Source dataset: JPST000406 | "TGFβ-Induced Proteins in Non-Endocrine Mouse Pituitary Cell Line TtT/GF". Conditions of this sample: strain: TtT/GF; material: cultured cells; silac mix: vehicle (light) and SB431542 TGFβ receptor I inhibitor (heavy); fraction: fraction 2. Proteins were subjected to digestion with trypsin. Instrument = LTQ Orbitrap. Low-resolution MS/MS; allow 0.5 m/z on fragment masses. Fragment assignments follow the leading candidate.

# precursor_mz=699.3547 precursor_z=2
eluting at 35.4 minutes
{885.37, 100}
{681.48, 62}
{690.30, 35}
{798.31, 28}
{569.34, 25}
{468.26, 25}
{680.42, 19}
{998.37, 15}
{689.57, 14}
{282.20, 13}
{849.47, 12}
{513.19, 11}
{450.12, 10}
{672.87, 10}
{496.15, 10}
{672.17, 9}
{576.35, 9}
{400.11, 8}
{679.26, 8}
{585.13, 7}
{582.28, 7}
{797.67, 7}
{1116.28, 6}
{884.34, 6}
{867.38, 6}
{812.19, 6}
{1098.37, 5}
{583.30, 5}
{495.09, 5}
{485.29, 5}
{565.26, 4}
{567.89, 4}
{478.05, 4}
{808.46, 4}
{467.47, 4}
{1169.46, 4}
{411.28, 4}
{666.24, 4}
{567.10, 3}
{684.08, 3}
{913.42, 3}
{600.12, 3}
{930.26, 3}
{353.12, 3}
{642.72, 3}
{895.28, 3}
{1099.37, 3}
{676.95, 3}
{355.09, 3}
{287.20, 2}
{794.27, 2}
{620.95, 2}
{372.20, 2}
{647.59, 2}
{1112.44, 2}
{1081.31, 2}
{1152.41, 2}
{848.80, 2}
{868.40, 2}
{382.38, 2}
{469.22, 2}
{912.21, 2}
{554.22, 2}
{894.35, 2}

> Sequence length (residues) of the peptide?
Residues: 13.

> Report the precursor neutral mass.
The m/z less the proton mass (1.00728), all multiplied by 2, is 1396.695 Da.

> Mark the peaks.
282.20 y2 | 372.20 a4 | 400.11 b4 | 411.28 y3 | 450.12 y4-H2O | 468.26 y4 | 469.22 y4 isotope | 485.29 a5 | 495.09 b5-H2O | 496.15 b5-NH3 | 513.19 b5 | 569.34 y5 | 576.35 y11-H2O²⁺ | 582.28 b6-H2O | 600.12 b6 | 642.72 y12²⁺ | 679.26 y6-H2O | 680.42 y6-NH3 | 690.30 prec-H2O²⁺ | 798.31 y7 | 812.19 b8-NH3 | 867.38 y8-H2O | 885.37 y8 | 913.42 b9-NH3 | 930.26 b9 | 998.37 y9 | 1098.37 b11-H2O | 1112.44 y10 | 1152.41 y11-NH3 | 1169.46 y11

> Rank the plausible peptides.
  LDGNLSTQTGETR[Label:13C(6)] | 0.99

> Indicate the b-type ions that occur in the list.
b4, b5, b6 and b9.

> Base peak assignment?
Identity of m/z 885.37: y8 - the last 8 residues (STQTGETR), charge 1+.

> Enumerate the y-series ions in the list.
y2, y3, y4, y5, y7, y8, y9, y10, y11 and y12.